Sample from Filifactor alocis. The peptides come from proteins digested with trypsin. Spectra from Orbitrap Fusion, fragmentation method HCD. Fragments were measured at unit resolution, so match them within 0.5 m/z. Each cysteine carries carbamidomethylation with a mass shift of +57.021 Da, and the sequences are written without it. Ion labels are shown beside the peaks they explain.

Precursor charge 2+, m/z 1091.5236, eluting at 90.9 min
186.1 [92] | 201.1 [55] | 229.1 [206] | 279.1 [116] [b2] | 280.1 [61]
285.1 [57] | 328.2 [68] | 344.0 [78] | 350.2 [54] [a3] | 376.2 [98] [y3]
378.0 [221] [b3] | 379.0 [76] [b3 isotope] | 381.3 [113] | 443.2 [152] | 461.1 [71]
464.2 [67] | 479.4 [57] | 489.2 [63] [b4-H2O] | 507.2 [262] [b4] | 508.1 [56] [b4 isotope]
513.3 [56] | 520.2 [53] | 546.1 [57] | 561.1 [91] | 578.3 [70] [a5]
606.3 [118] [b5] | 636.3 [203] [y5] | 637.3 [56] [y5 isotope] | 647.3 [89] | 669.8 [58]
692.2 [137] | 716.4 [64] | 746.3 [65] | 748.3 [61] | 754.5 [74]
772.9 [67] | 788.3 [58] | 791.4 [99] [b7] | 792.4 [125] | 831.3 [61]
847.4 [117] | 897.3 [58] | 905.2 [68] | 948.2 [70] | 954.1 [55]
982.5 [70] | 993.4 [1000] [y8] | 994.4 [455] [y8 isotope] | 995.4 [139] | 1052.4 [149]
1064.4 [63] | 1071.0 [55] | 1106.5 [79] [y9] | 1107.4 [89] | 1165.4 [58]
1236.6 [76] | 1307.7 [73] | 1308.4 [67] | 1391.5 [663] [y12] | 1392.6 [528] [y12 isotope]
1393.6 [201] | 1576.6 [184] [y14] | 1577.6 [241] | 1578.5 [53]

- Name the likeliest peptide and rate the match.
  YDVEVGQPTSIPFIMENDK (almost certain)

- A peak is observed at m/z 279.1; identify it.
  m/z 279.1 = b2; the first 2 residues (YD), charge 1+.

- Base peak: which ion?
  m/z: 993.4 | Ion: y8 | Description: the last 8 residues (PFIMENDK), charge 1+

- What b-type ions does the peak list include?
  b2, b3, b4, b5 and b7.

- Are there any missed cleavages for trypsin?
  No missed sites.